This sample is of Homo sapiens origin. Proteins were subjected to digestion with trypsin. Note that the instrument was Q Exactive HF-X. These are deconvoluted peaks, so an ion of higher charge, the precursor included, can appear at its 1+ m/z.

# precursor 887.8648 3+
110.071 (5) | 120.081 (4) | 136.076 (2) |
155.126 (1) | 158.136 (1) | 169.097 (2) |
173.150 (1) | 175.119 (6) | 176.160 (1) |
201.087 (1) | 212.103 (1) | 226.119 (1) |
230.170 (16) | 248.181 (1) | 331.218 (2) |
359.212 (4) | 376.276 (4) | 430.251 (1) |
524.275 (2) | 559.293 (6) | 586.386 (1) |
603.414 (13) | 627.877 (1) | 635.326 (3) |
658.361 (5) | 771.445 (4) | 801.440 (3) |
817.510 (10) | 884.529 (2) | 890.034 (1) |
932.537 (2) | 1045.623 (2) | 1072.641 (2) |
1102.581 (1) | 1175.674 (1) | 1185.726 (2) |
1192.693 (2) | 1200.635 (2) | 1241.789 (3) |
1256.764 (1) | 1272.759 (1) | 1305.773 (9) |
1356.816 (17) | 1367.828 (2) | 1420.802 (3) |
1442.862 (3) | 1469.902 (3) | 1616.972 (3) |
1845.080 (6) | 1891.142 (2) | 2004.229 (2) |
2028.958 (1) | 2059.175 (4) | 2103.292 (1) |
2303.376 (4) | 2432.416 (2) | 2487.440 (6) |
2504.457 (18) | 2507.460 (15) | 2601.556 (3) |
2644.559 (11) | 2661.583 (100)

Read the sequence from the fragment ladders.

Precursor (3+) at m/z 887.8648: neutral mass 2660.573 Da.

y ions, from the C-terminus, starting at water plus a proton (19.018):
y1 175.119: +156.101 = R
y3 603.414: +428.295 = a mass that would fit A + K(+229.16)
y5 817.510: +214.096 = a mass that would fit D + V
y6 932.537: +115.027 = D
y7 1045.623: +113.086 = L/I
y8 1192.693: +147.070 = F
y9 1305.773: +113.080 = L/I
y10 1420.802: +115.029 = D
y12 1891.142: +470.340 = a mass that would fit K(+229.16) + L/I
y13 2004.229: +113.087 = L/I
y14 2103.292: +99.063 = V
y16 2303.376: +200.084 = a mass that would fit A + E
Last y -> MH+ (whole peptide): 358.20 = E with the terminal +229.16

The b series goes from the N-terminus, and its starting value is a proton (1.007):
b1 359.212: +358.205 = E with the terminal +229.16
b2 430.251: +71.039 = A
b3 559.293: +129.042 = E
b4 658.361: +99.068 = V
b5 771.445: +113.084 = L/I
b6 884.529: +113.084 = L/I
b7 1241.789: +357.260 = K(+229.16)
b8 1356.816: +115.027 = D
b9 1469.902: +113.086 = L/I
b10 1616.972: +147.070 = F
b12 1845.080: +228.108 = a mass that would fit D + L/I, or E + V, or M + P
b14 2059.175: +214.095 = a mass that would fit D + V
Remaining mass between the last b ion and MH+ - H2O: 584.39 = a gap, not read here

From these steps alone: [+229.1629]-EAEVLLK[+229.1629]DLFLD(214.095 Da)(428.295 Da)R. I and L are not distinguished.

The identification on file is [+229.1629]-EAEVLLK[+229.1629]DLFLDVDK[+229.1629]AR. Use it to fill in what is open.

214.095 = VD (calculated 214.095)
428.295 = K[+229.1629]A (calculated 428.295)
Whole peptide: calculated 2660.572 Da, measured 2660.573.

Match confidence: 99%
Explained peaks:
175.119 → y1 +R
603.414 → y3 +K[+229.1629]A
817.510 → y5 +VD
932.537 → y6 +D
1045.623 → y7 +L
1192.693 → y8 +F
1305.773 → y9 +L
1420.802 → y10 +D
1891.142 → y12 +LK[+229.1629]
2004.229 → y13 +L
2103.292 → y14 +V
2303.376 → y16 +AE
359.212 → b1 +[+229.1629]-E
430.251 → b2 +A
559.293 → b3 +E
658.361 → b4 +V
771.445 → b5 +L
884.529 → b6 +L
1241.789 → b7 +K[+229.1629]
1356.816 → b8 +D
1469.902 → b9 +L
1616.972 → b10 +F
1845.080 → b12 +LD
2059.175 → b14 +VD
586.386 → y3-NH3
1175.674 → y8-NH3
331.218 → a1
2661.583 → prec
120.081 → immonium F
230.170 → cleaved tag